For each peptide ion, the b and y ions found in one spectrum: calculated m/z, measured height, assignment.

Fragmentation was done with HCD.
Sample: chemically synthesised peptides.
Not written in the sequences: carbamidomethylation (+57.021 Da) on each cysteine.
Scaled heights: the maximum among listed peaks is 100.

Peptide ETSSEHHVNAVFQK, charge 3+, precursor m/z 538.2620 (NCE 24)
147.113 Th, 14 (y1+)
231.098 Th, 14 (b2+)
261.158 Th, 1 (y4++)
275.171 Th, 3 (y2+)
318.130 Th, 1 (b3+)
336.135 Th, 1 (b6++)
353.698 Th, 1 (y6++)
403.232 Th, 4 (y7++)
404.665 Th, 2 (b7++)
405.162 Th, 1 (b4+)
422.240 Th, 9 (y3+)
454.199 Th, 3 (b8++)
471.761 Th, 10 (y8++)
511.220 Th, 2 (b9++)
521.308 Th, 6 (y4+)
534.204 Th, 1 (b5+)
540.291 Th, 30 (y9++)
546.739 Th, 5 (b10++)
592.345 Th, 8 (y5+)
596.273 Th, 5 (b11++)
604.812 Th, 11 (y10++)
648.328 Th, 24 (y11++)
669.807 Th, 5 (b12++)
671.263 Th, 1 (b6+)
691.844 Th, 100 (y12++)
706.388 Th, 17 (y6+)
733.837 Th, 4 (b13++)
742.368 Th, 14 (y13++)
805.457 Th, 4 (y7+)
808.322 Th, 2 (b7+)
942.516 Th, 2 (y8+)
1079.574 Th, 1 (y9+)
1191.539 Th, 1 (b11+)
1338.607 Th, 1 (b12+)

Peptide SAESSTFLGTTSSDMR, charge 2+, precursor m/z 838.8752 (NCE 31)
159.076 Th, 22 (b2+)
175.119 Th, 6 (y1+)
288.119 Th, 11 (b3+)
306.159 Th, 41 (y2+)
375.151 Th, 6 (b4+)
421.186 Th, 2 (y3+)
508.218 Th, 3 (y4+)
563.231 Th, 2 (b6+)
595.250 Th, 9 (y5+)
696.298 Th, 11 (y6+)
797.346 Th, 17 (y7+)
854.367 Th, 100 (y8+)
967.451 Th, 55 (y9+)
1114.520 Th, 42 (y10+)
1215.567 Th, 27 (y11+)
1302.599 Th, 22 (y12+)
1371.591 Th, 2 (b14+)
1389.631 Th, 15 (y13+)

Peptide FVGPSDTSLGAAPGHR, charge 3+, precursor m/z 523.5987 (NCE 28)
175.119 Th, 5 (y1+)
233.630 Th, 14 (y4++)
247.144 Th, 21 (b2+)
269.148 Th, 4 (y5++)
304.166 Th, 5 (b3+)
333.178 Th, 4 (y7++)
369.199 Th, 1 (y3+)
389.720 Th, 3 (y8++)
466.252 Th, 41 (y4+)
537.289 Th, 13 (y5+)
584.789 Th, 4 (y12++)
608.326 Th, 7 (y6+)
633.315 Th, 14 (y13++)
661.826 Th, 100 (y14++)
665.348 Th, 32 (y7+)
704.325 Th, 13 (b7+)
711.360 Th, 8 (y15++)
778.432 Th, 6 (y8+)
791.357 Th, 4 (b8+)
865.464 Th, 4 (y9+)
961.463 Th, 5 (b10+)
966.512 Th, 3 (y10+)
1032.500 Th, 2 (b11+)
1168.571 Th, 2 (y12+)

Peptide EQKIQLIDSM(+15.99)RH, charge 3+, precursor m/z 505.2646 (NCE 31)
156.077 Th, 37 (y1+)
230.110 Th, 2 (y3++)
258.108 Th, 7 (b2+)
273.626 Th, 28 (y4++)
312.178 Th, 5 (y2+)
314.177 Th, 1 (b5++)
331.140 Th, 18 (y5++)
370.719 Th, 4 (b6++)
386.203 Th, 2 (b3+)
387.682 Th, 18 (y6++)
444.224 Th, 9 (y7++)
459.213 Th, 6 (y3+)
508.253 Th, 9 (y8++)
546.245 Th, 30 (y4+)
564.795 Th, 16 (y9++)
627.346 Th, 7 (b5+)
628.843 Th, 24 (y10++)
661.272 Th, 100 (y5+)
679.858 Th, 2 (b11++)
692.872 Th, 3 (y11++)
740.430 Th, 10 (b6+)
774.356 Th, 23 (y6+)
887.440 Th, 7 (y7+)
1015.499 Th, 1 (y8+)

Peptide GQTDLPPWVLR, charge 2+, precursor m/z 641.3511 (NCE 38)
175.119 Th, 15 (y1+)
186.087 Th, 26 (b2+)
287.135 Th, 4 (b3+)
288.203 Th, 5 (y2+)
335.705 Th, 6 (y5++)
384.232 Th, 13 (y6++)
387.271 Th, 4 (y3+)
402.162 Th, 3 (b4+)
515.246 Th, 1 (b5+)
573.351 Th, 5 (y4+)
670.404 Th, 20 (y5+)
767.456 Th, 100 (y6+)
880.540 Th, 27 (y7+)
995.567 Th, 12 (y8+)
1096.615 Th, 15 (y9+)

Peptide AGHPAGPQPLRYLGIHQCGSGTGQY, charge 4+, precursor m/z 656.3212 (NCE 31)
129.066 Th, 6 (b2+)
182.081 Th, 61 (y1+)
266.125 Th, 100 (b3+)
310.140 Th, 3 (y2+)
358.677 Th, 2 (b8++)
363.178 Th, 4 (b4+)
434.215 Th, 6 (b5+)
491.236 Th, 6 (b6+)
541.796 Th, 2 (b11++)
555.971 Th, 2 (b16+++)
598.657 Th, 5 (b17+++)
623.328 Th, 2 (b12++)
636.312 Th, 10 (y17+++)
652.000 Th, 6 (b18+++)
671.008 Th, 7 (b19+++)
679.870 Th, 3 (b13++)
700.018 Th, 6 (b20+++)
708.381 Th, 7 (b14++)
719.025 Th, 17 (b21+++)
752.708 Th, 6 (b22+++)
764.923 Th, 15 (b15++)
771.715 Th, 10 (b23+++)
814.401 Th, 7 (b24+++)
833.452 Th, 13 (b16++)
897.482 Th, 9 (b17++)
953.965 Th, 3 (y17++)
977.497 Th, 2 (b18++)
1006.008 Th, 2 (b19++)
1066.521 Th, 3 (y19++)
1157.069 Th, 2 (b23++)
1528.838 Th, 3 (b15+)

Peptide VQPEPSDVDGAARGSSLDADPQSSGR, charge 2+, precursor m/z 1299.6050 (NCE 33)
175.119 Th, 2 (y1+)
228.134 Th, 2 (b2+)
631.316 Th, 100 (y6+)
746.343 Th, 2 (y7+)
816.390 Th, 28 (y17++)
817.380 Th, 12 (y8+)
852.410 Th, 1 (b8+)
923.438 Th, 11 (y19++)
932.407 Th, 1 (y9+)
967.437 Th, 1 (b9+)
1072.994 Th, 8 (y22++)
1186.042 Th, 3 (y24++)
1276.576 Th, 2 (y13+)
1631.773 Th, 2 (y17+)
1781.830 Th, 4 (b18+)
1967.894 Th, 12 (b20+)